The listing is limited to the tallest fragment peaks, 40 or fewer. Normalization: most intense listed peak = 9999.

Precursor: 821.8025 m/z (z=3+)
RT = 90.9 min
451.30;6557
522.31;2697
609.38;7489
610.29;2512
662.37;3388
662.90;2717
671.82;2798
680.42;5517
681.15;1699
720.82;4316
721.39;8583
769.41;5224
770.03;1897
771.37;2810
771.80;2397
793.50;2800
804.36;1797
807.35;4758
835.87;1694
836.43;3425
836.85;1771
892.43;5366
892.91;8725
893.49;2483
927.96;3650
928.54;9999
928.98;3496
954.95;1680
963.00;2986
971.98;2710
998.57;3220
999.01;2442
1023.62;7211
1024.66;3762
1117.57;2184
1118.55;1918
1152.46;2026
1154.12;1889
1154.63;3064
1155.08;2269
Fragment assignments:
451.30  y1 +K(tmtpro)
522.31  y2 +A
609.38  y3 +S
680.42  y4 +A
793.50  y5 +L
1023.62  y7 +TE
1117.57  b8
721.39  b11++ +SHV
771.37  b12++ +T
836.43  b13++ +E
892.91  b14++ +L
927.96  b15++ +A
971.98  b16++ +S
662.37  b10-H2O++ or y4-H2O
610.29  y3 iso1
1024.66  y7 iso1
1118.55  b8 iso1
Call: (tmtpro)-ETAGIEIVSHVTELASAK(tmtpro) - firm
Mods: a TMTpro tag on the N-terminus and a TMTpro tag on K18; Chemical formula: C96[13C]14H185N23[15N]4O35; Theoretical neutral mass: 2462.3877 Da; Bonds covered: 8 of 17; Protein's organism: Streptomyces formicae

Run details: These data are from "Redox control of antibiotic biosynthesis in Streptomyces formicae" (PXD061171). Sampled organism(s): Streptomyces formicae. The sample: material: whole-cell biomass; medium: SFM agar; time: 5 days growth. The proteins had been digested by trypsin. The mass spectrometer used was Orbitrap Eclipse, with CID as the fragmentation method. Low-resolution MS/MS; allow 0.5 m/z on fragment masses.